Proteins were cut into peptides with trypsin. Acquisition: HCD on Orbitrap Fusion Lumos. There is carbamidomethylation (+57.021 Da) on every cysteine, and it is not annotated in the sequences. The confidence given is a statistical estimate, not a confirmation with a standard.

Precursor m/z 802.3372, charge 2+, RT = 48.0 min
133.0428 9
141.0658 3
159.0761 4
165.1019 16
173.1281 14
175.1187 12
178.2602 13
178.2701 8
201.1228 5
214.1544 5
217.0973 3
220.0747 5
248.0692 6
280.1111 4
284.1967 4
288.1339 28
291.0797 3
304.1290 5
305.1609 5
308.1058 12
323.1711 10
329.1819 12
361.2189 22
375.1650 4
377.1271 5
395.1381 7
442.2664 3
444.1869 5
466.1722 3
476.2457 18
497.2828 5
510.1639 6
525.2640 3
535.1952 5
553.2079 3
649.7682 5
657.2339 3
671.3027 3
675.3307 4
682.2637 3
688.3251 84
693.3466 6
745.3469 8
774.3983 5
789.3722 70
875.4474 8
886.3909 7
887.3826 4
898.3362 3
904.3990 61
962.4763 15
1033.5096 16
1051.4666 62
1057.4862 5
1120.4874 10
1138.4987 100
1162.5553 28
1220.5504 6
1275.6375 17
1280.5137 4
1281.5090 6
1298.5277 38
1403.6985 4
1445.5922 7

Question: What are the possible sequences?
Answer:
  GTFCSFDTPDDSVR: 0.99

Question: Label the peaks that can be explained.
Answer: Imm-C(cam) = 133.0428; b2-18 = 141.0658; b2 = 159.0761; y1 = 175.1187; internal CS-28 = 220.0747; internal CS = 248.0692; internal FC-28 = 280.1111; b3-18 = 288.1339; internal FC = 308.1058; y3 = 361.2189; internal FCS-18 = 377.1271; internal FCS = 395.1381; y8-17(2+) = 444.1869; b4 = 466.1722; y4 = 476.2457; internal CSFD = 510.1639; b5-18 = 535.1952; b5 = 553.2079; y11(2+) = 649.7682; y6-17 = 671.3027; b6-18 = 682.2637; y6 = 688.3251; y7 = 789.3722; y8-18 = 886.3909; b8-18 = 898.3362; y8 = 904.3990; y9 = 1051.4666; y10-18 = 1120.4874; y10 = 1138.4987; y11-18 = 1280.5137; y11-17 = 1281.5090; y11 = 1298.5277; y12 = 1445.5922
Another precursor seems to contribute: TVQIEASTVEIEER, charge 2, m/z 802.41; its peaks: b2 = 201.1228; b3 = 329.1819; b4 = 442.2664; y5 = 675.3307; y6 = 774.3983; y7 = 875.4474; y8 = 962.4763; y9 = 1033.5096; y10 = 1162.5553; y11 = 1275.6375; y12 = 1403.6985